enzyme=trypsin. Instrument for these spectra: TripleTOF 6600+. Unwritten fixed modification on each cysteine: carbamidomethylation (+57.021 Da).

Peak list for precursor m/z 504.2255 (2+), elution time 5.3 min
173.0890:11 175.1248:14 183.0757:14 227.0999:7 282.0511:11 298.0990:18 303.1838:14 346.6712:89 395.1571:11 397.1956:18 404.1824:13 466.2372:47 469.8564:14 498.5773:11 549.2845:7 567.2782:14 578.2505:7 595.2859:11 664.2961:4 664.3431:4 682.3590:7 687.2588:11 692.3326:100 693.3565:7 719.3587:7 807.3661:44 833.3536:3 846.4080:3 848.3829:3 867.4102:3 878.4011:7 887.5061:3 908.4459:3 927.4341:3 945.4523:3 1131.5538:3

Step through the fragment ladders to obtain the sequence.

Converting the precursor at m/z 504.2255 (2+) to neutral mass gives 1006.436 Da.

y series, C-terminal end first, starting from the mass of water plus a proton (19.018):
y(n) 466.2372: +447.2194 = an open gap
y(n) 595.2859: +129.0487 = E
y(n) 692.3326: +97.0467 = P
y(n) 807.3661: +115.0335 = D
y(n) 878.4011: +71.0350 = A
Step from the final y ion to the whole peptide (MH+): 129.04 = E

Sequence with mass gaps: EADPE<gap 447.2194>.

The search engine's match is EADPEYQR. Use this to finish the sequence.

The gap of 447.2194 is YQR, calculated 447.223.
The whole peptide comes to 1006.436 Da, against 1006.436 measured.

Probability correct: 0.99
Assignments:
| m/z | ion |
|---|---|
| 173.0890 | a2 |
| 183.0757 | b2-H2O |
| 298.0990 | b3-H2O |
| 346.6712 | y5²⁺ |
| 395.1571 | b4-H2O |
| 404.1824 | y6²⁺ |
| 466.2372 | y3 |
| 578.2505 | y4-NH3 |
| 595.2859 | y4 |
| 687.2588 | b6-H2O |
| 692.3326 | y5 |
| 807.3661 | y6 |
| 878.4011 | y7 |